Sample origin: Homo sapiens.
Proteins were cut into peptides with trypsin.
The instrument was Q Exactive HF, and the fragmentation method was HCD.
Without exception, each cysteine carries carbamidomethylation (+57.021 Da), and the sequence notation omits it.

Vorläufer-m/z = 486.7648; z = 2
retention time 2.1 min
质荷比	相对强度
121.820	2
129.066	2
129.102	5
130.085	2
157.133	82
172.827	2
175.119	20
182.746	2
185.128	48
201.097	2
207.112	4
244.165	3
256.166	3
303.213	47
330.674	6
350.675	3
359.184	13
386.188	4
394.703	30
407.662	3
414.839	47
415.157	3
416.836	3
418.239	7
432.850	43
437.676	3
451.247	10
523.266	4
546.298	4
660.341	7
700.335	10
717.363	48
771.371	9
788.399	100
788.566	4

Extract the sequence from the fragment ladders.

The precursor at m/z 486.7648, charge 2+, has a neutral mass of 971.515 Da.

The y-ion series, read from the C-terminus, with a start of 19.018 (water plus a proton):
y1 175.119: +156.101 = R
y2 303.213: +128.094 = K
y3 418.239: +115.026 = D
y4 546.298: +128.059 = Q
y5 660.341: +114.043 = N
y6 717.363: +57.022 = G
y7 788.399: +71.036 = A
Subtracting the last y ion from MH+: 184.12 = possibly A + L/I (order not shown)

b fragments, read from the N-terminus, starting with one proton (1.007):
b2 185.128: +184.121 = possibly A + L/I (order not shown)
b3 256.166: +71.038 = A

That gives [184.121 Da]AGNQDKR; these steps do not settle the rest.

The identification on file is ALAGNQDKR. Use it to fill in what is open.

184.121 = AL (calculated 184.121)
Whole peptide: calculated 971.515 Da, measured 971.515.

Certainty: 99%
Peak annotations:
internal-AG 129.07
a2 157.13
y1 175.12
b2 185.13
b3 256.17
y2 303.21
y5^2 330.67
y6-NH3^2 350.68
y6^2 359.18
y7-NH3^2 386.19
y7^2 394.70
internal-GNQD 415.16
y3 418.24
y8^2 451.25
y4 546.30
y5 660.34
y6-NH3 700.34
y6 717.36
y7-NH3 771.37
y7 788.40